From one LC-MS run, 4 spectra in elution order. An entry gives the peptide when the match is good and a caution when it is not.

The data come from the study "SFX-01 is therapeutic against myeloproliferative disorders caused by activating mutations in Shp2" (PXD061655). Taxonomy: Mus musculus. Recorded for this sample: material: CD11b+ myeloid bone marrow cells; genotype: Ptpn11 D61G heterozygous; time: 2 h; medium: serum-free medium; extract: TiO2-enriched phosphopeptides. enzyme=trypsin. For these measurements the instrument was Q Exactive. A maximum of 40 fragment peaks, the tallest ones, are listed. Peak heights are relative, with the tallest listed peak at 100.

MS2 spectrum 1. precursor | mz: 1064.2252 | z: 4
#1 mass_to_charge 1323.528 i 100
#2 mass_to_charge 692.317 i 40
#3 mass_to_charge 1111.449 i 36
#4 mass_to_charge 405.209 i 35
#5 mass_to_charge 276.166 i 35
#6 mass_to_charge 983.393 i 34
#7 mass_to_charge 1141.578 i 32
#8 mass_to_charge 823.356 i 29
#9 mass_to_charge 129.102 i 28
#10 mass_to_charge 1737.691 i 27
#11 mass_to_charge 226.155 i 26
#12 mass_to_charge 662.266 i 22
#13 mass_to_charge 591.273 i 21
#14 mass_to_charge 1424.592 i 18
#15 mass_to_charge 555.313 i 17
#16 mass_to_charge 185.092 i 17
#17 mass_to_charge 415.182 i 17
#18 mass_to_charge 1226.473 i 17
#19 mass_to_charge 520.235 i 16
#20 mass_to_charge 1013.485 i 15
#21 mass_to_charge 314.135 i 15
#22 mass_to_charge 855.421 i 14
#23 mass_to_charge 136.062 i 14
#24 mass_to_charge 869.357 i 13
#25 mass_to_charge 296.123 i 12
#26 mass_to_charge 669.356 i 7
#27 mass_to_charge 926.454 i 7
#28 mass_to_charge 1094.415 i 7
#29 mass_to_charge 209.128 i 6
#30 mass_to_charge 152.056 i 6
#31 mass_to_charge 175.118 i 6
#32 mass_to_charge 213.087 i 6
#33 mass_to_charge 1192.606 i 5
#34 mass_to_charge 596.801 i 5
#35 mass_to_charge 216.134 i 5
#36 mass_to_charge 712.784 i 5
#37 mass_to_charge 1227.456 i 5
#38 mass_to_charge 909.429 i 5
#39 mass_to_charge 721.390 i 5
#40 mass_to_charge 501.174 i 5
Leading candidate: KPSELNGEASKS[Phospho]QEMVHLVNKEPSETPDQC[Carbamidomethyl]MTADETR isolated at M+1 - 85%; alternatively KPSELNGEAS[Phospho]KSQEMVHLVNKEPSETPDQC[Carbamidomethyl]MTADETR isolated at M+1 - 5%
Localization is not certain.
Mods: phosphorylation on S12 and carbamidomethylation on C30
Explained intensity: 91%
Species: Mus musculus
Assigned peaks under the best match:
#1 mass_to_charge 1323.528 i 100 id y11
#2 mass_to_charge 692.317 i 40 id y6
#3 mass_to_charge 1111.449 i 36 id y9
#4 mass_to_charge 405.209 i 35 id y3
#5 mass_to_charge 276.166 i 35 id y2
#6 mass_to_charge 983.393 i 34 id y8
#7 mass_to_charge 1141.578 i 32 id b11
#8 mass_to_charge 823.356 i 29 id y7
#9 mass_to_charge 129.102 i 28 id ?
#10 mass_to_charge 1737.691 i 27 id y15
#11 mass_to_charge 226.155 i 26 id b2
#12 mass_to_charge 662.266 i 22 id y11²⁺
#13 mass_to_charge 591.273 i 21 id y5
#14 mass_to_charge 1424.592 i 18 id y12
#15 mass_to_charge 555.313 i 17 id b5
#16 mass_to_charge 185.092 i 17 id int. PS
#17 mass_to_charge 415.182 i 17 id int. PSET
#18 mass_to_charge 1226.473 i 17 id y10
#19 mass_to_charge 520.235 i 16 id y4
#20 mass_to_charge 1013.485 i 15 id b10
#21 mass_to_charge 314.135 i 15 id int. PSE
#22 mass_to_charge 855.421 i 14 id b8
#23 mass_to_charge 136.062 i 14 id ?
#24 mass_to_charge 869.357 i 13 id y15²⁺
#25 mass_to_charge 296.123 i 12 id int. PSE-H2O
#26 mass_to_charge 669.356 i 7 id b6
#27 mass_to_charge 926.454 i 7 id b9
#28 mass_to_charge 1094.415 i 7 id y9-NH3
#29 mass_to_charge 209.128 i 6 id b2-NH3
#30 mass_to_charge 152.056 i 6 id ?
#31 mass_to_charge 175.118 i 6 id y1
#32 mass_to_charge 213.087 i 6 id int. PD
#33 mass_to_charge 1192.606 i 5 id ?
#34 mass_to_charge 596.801 i 5 id ?
#35 mass_to_charge 216.134 i 5 id int. SK
#36 mass_to_charge 712.784 i 5 id y12²⁺
#37 mass_to_charge 1227.456 i 5 id ?
#38 mass_to_charge 909.429 i 5 id b9-NH3
#39 mass_to_charge 721.390 i 5 id ?
#40 mass_to_charge 501.174 i 5 id int. PDQC[Carbamidomethyl]

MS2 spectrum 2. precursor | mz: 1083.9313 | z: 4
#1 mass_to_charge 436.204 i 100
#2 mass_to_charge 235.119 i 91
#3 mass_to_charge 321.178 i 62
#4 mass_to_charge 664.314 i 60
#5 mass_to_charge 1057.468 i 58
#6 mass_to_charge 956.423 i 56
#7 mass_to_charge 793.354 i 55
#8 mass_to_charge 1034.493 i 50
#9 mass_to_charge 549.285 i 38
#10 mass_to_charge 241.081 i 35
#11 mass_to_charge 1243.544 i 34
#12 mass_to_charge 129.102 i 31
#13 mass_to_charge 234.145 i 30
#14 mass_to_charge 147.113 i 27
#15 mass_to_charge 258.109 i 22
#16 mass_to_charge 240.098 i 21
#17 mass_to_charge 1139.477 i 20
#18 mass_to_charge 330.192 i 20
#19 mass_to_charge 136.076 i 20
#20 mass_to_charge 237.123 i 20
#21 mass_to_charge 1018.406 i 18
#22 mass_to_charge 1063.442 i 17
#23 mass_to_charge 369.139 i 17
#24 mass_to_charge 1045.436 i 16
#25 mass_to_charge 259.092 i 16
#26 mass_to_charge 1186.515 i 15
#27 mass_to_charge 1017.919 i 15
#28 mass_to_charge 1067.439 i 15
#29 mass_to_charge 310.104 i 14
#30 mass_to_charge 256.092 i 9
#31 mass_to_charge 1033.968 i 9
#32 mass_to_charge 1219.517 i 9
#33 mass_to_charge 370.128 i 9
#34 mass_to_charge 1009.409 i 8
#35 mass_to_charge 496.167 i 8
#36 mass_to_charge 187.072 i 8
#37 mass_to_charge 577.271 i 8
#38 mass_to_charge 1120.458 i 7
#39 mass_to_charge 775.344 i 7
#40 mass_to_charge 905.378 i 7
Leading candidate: HPINDENQDGVM[Oxidation]HSDGTGNLEEEQES[Phospho]EGETYEDIDSSK isolated at M+2 - 70%; alternatively HPINDENQDGVM[Oxidation]HS[Phospho]DGTGNLEEEQESEGETYEDIDSSK isolated at M+2 - 10%
Localization is not certain.
Assigned peaks under the best match:
#1 mass_to_charge 436.204 i 100 id y4
#2 mass_to_charge 235.119 i 91 id b2
#3 mass_to_charge 321.178 i 62 id y3
#4 mass_to_charge 664.314 i 60 id y6
#5 mass_to_charge 1057.468 i 58 id y9
#6 mass_to_charge 956.423 i 56 id y8
#7 mass_to_charge 793.354 i 55 id y7
#8 mass_to_charge 1034.493 i 50 id ?
#9 mass_to_charge 549.285 i 38 id y5
#10 mass_to_charge 241.081 i 35 id int. EE-H2O
#11 mass_to_charge 1243.544 i 34 id y11
#12 mass_to_charge 129.102 i 31 id y1-H2O
#13 mass_to_charge 234.145 i 30 id y2
#14 mass_to_charge 147.113 i 27 id y1
#15 mass_to_charge 258.109 i 22 id int. EQ
#16 mass_to_charge 240.098 i 21 id int. EQ-H2O
#17 mass_to_charge 1139.477 i 20 id ?
#18 mass_to_charge 330.192 i 20 id b3-H2O
#19 mass_to_charge 136.076 i 20 id Imm-Y
#20 mass_to_charge 237.123 i 20 id ?
#21 mass_to_charge 1018.406 i 18 id ?
#22 mass_to_charge 1063.442 i 17 id b9
#23 mass_to_charge 369.139 i 17 id ?
#24 mass_to_charge 1045.436 i 16 id b9-H2O
#25 mass_to_charge 259.092 i 16 id int. EE
#26 mass_to_charge 1186.515 i 15 id y10
#27 mass_to_charge 1017.919 i 15 id b19²⁺
#28 mass_to_charge 1067.439 i 15 id ?
#29 mass_to_charge 310.104 i 14 id ?
#30 mass_to_charge 256.092 i 9 id ?
#31 mass_to_charge 1033.968 i 9 id ?
#32 mass_to_charge 1219.517 i 9 id b11
#33 mass_to_charge 370.128 i 9 id ?
#34 mass_to_charge 1009.409 i 8 id b19-NH3²⁺
#35 mass_to_charge 496.167 i 8 id ?
#36 mass_to_charge 187.072 i 8 id int. EG
#37 mass_to_charge 577.271 i 8 id b5
#38 mass_to_charge 1120.458 i 7 id b10
#39 mass_to_charge 775.344 i 7 id y7-H2O
#40 mass_to_charge 905.378 i 7 id ?

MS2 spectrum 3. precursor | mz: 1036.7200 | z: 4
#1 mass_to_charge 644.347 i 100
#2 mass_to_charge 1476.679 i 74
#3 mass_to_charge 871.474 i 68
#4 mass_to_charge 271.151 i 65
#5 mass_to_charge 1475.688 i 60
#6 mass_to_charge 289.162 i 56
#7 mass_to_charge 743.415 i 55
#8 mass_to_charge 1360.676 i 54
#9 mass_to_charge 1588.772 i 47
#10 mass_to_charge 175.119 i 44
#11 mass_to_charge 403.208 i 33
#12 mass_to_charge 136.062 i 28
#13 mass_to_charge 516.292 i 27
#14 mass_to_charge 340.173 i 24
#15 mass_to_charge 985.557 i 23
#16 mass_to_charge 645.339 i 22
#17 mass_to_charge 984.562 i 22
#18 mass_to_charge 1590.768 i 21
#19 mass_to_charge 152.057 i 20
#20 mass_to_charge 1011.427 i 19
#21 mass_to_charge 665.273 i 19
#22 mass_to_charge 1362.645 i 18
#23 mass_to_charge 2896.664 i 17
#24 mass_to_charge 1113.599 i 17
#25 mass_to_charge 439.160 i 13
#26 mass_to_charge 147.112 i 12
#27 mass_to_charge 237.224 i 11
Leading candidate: RNS[Phospho]NLM[Oxidation]QANQTENHQLAESPGHLDSC[Carbamidomethyl]ELQVQLNNR isolated at M+2 - 80%; alternatively RNSNLM[Oxidation]QANQTENHQLAES[Phospho]PGHLDSC[Carbamidomethyl]ELQVQLNNR isolated at M+2 - 5%
Localization is not certain.
Species: Mus musculus
Assigned peaks under the best match:
#1 mass_to_charge 644.347 i 100 id y5
#2 mass_to_charge 1476.679 i 74 id y12 iso1
#3 mass_to_charge 871.474 i 68 id y7
#4 mass_to_charge 271.151 i 65 id b2
#5 mass_to_charge 1475.688 i 60 id y12
#6 mass_to_charge 289.162 i 56 id y2
#7 mass_to_charge 743.415 i 55 id y6
#8 mass_to_charge 1360.676 i 54 id y11
#9 mass_to_charge 1588.772 i 47 id y13
#10 mass_to_charge 175.119 i 44 id y1
#11 mass_to_charge 403.208 i 33 id y3
#12 mass_to_charge 136.062 i 28 id ?
#13 mass_to_charge 516.292 i 27 id y4
#14 mass_to_charge 340.173 i 24 id b3-H3PO4
#15 mass_to_charge 985.557 i 23 id y8 iso1
#16 mass_to_charge 645.339 i 22 id ?
#17 mass_to_charge 984.562 i 22 id y8
#18 mass_to_charge 1590.768 i 21 id ?
#19 mass_to_charge 152.057 i 20 id ?
#20 mass_to_charge 1011.427 i 19 id ?
#21 mass_to_charge 665.273 i 19 id b5
#22 mass_to_charge 1362.645 i 18 id ?
#23 mass_to_charge 2896.664 i 17 id ?
#24 mass_to_charge 1113.599 i 17 id y9
#25 mass_to_charge 439.160 i 13 id ?
#26 mass_to_charge 147.112 i 12 id ?
#27 mass_to_charge 237.224 i 11 id ?

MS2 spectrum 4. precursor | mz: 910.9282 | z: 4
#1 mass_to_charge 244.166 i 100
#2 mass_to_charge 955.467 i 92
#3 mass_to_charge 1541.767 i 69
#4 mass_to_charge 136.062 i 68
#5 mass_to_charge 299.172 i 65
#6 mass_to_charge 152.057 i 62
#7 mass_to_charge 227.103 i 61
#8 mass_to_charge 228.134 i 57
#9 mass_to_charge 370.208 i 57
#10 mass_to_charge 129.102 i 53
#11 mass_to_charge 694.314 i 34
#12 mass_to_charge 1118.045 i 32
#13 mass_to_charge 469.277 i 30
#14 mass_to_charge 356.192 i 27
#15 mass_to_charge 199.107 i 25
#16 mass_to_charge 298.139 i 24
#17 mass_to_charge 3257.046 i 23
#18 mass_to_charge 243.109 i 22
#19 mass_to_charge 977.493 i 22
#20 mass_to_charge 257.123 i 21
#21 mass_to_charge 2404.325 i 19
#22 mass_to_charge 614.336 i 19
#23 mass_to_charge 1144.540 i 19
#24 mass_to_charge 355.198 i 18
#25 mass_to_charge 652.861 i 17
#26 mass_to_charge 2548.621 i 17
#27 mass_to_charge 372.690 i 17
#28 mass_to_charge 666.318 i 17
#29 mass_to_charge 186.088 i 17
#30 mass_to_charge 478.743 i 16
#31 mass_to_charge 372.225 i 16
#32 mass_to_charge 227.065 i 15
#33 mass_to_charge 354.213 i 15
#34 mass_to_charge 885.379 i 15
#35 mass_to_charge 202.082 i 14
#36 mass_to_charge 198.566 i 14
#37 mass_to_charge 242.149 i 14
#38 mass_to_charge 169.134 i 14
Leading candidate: INAAVAS[Phospho]PEAASNQPEAASTHPVTTSTPEDLEQPK isolated at M+2 - 80%; alternatively INAAVASPEAAS[Phospho]NQPEAASTHPVTTSTPEDLEQPK isolated at M+2 - 10%
Localization is not certain.
Species: Mus musculus
Assigned peaks under the best match:
#1 mass_to_charge 244.166 i 100 id y2
#2 mass_to_charge 955.467 i 92 id y8
#3 mass_to_charge 1541.767 i 69 id y14
#4 mass_to_charge 136.062 i 68 id ?
#5 mass_to_charge 299.172 i 65 id b3
#6 mass_to_charge 152.057 i 62 id ?
#7 mass_to_charge 227.103 i 61 id int. PE
#8 mass_to_charge 228.134 i 57 id b2
#9 mass_to_charge 370.208 i 57 id b4
#10 mass_to_charge 129.102 i 53 id y1-H2O
#11 mass_to_charge 694.314 i 34 id ?
#12 mass_to_charge 1118.045 i 32 id y21²⁺
#13 mass_to_charge 469.277 i 30 id b5
#14 mass_to_charge 356.192 i 27 id y6-H2O²⁺
#15 mass_to_charge 199.107 i 25 id int. TP
#16 mass_to_charge 298.139 i 24 id int. PEA
#17 mass_to_charge 3257.046 i 23 id ?
#18 mass_to_charge 243.109 i 22 id int. NQ
#19 mass_to_charge 977.493 i 22 id ?
#20 mass_to_charge 257.123 i 21 id int. NAA
#21 mass_to_charge 2404.325 i 19 id ?
#22 mass_to_charge 614.336 i 19 id ?
#23 mass_to_charge 1144.540 i 19 id ?
#24 mass_to_charge 355.198 i 18 id y3-NH3
#25 mass_to_charge 652.861 i 17 id ?
#26 mass_to_charge 2548.621 i 17 id ?
#27 mass_to_charge 372.690 i 17 id ?
#28 mass_to_charge 666.318 i 17 id ?
#29 mass_to_charge 186.088 i 17 id int. NA
#30 mass_to_charge 478.743 i 16 id ?
#31 mass_to_charge 372.225 i 16 id y3
#32 mass_to_charge 227.065 i 15 id ?
#33 mass_to_charge 354.213 i 15 id y3-H2O
#34 mass_to_charge 885.379 i 15 id ?
#35 mass_to_charge 202.082 i 14 id int. SN
#36 mass_to_charge 198.566 i 14 id ?
#37 mass_to_charge 242.149 i 14 id int. AAV
#38 mass_to_charge 169.134 i 14 id ?